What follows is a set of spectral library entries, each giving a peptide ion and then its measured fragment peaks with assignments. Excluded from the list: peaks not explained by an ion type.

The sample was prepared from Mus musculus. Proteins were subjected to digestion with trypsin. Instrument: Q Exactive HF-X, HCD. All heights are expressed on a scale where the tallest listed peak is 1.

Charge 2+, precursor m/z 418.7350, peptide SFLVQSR
72.081[0.07] "imm(V)";
84.045[0.02] "imm(Q-NH3)";
86.097[0.26] "imm(L/I)";
120.081[0.29] "imm(F)";
175.119[0.11] "y1";
185.165[0.08] "internal LV-CO";
207.113[1.00] "a2";
213.160[0.03] "internal LV";
235.108[0.28] "b2";
262.151[0.05] "y2";
348.191[0.05] "b3";
372.201[0.02] "y3-H2O";
373.183[0.03] "y3-NH3";
390.209[0.18] "y3";
472.255[0.02] "y4-NH3";
489.278[0.32] "y4";
584.351[0.01] "y5-H2O";
602.362[0.43] "y5"
Probability correct: 99%

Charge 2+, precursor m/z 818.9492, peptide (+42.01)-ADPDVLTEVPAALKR
175.119[0.72] "y1";
312.155[0.80] "internal PDV";
328.113[0.43] "internal DPD";
425.240[0.18] "internal PDVL";
441.161[0.70] "b4";
512.233[0.24] "a5";
526.290[0.24] "internal PDVLT";
540.229[0.54] "b5";
653.310[0.16] "b6";
655.429[0.86] "y6";
754.502[0.31] "y7";
883.542[0.39] "y8";
984.586[1.00] "y9";
1097.672[0.75] "y10";
1196.714[0.11] "y11";
1311.758[0.08] "y12"
Probability correct: 99%